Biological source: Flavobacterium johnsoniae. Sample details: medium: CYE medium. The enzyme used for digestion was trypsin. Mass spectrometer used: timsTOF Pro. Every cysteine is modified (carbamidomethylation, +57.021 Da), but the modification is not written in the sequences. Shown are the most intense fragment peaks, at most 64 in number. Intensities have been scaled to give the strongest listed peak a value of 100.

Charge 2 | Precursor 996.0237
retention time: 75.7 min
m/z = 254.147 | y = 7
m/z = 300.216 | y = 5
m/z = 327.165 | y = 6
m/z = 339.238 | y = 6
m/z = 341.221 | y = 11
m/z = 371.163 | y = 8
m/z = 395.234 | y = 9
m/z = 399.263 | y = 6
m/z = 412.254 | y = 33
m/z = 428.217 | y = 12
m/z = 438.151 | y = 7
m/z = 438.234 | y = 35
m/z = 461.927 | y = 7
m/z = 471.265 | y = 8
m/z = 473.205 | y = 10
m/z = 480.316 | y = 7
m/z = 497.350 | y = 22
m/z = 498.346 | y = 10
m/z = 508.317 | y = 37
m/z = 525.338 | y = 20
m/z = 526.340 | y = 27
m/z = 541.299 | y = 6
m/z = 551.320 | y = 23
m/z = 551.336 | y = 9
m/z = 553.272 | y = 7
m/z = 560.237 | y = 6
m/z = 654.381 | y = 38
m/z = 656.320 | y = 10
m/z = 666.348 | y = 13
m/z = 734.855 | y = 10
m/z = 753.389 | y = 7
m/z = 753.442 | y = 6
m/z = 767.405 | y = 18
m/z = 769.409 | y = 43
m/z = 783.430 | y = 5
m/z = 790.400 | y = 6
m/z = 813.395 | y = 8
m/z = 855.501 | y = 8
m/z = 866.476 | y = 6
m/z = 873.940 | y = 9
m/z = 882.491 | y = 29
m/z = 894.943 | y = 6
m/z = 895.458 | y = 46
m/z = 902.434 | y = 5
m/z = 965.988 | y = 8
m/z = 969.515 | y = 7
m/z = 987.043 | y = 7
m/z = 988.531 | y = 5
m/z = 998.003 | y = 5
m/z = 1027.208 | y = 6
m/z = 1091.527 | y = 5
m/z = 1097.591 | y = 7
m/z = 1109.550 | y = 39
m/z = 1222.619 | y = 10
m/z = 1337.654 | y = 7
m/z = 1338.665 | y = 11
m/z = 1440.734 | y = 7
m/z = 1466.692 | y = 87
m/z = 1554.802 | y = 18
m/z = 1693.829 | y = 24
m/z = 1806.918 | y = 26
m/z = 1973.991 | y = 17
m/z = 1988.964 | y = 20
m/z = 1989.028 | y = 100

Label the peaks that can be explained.
341.22 → internal IIN
395.23 → b4-NH3
412.25 → b4
438.23 → y3
508.32 → b5-NH3
525.34 → b5
551.32 → y4
654.38 → b6
666.35 → y5
767.41 → y6
769.41 → b7
790.40 → y13^2
882.49 → b8
894.94 → y15-H2O^2
895.46 → y7
1091.53 → y9-H2O
1109.55 → y9
1222.62 → y10
1337.65 → y11
1338.67 → y11 iso1
1440.73 → b13
1466.69 → y12
1693.83 → y14
1806.92 → y15

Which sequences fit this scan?
AIINIEDLDVQTDIYQK
P(correct): 0.99

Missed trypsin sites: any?
None.